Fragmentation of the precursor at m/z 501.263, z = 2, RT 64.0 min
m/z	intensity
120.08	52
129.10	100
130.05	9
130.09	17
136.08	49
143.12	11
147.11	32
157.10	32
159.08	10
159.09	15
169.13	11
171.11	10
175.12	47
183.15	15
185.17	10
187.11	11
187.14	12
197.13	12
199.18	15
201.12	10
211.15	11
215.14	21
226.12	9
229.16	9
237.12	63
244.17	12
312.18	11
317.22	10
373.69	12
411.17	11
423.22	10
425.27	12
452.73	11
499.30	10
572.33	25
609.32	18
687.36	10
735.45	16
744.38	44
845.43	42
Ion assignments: [(175.12, "y1"), (312.18, "y2"), (425.27, "y3"), (572.33, "y4"), (687.36, "y5"), (744.38, "y6"), (845.43, "y7"), (423.22, "y7++"), (157.10, "b1"), (129.10, "a1"), (159.08, "internal TG"), (120.08, "imm(F)")]
ID: (+43.01)-LTGDFIHR [probable]
PTMs: carbamylation on the N-terminus
Theoretical neutral mass: 1000.5090 Da
Intensity explained: 47%
Bonds covered: 7 of 7
Measured neutral mass: 1000.511 Da

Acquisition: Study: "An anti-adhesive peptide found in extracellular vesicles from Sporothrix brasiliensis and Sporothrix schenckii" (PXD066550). Source organism: Sporothrix sp. Proteolysis was carried out with trypsin. Mass spectrometer Orbitrap Exploris 480, fragmentation HCD.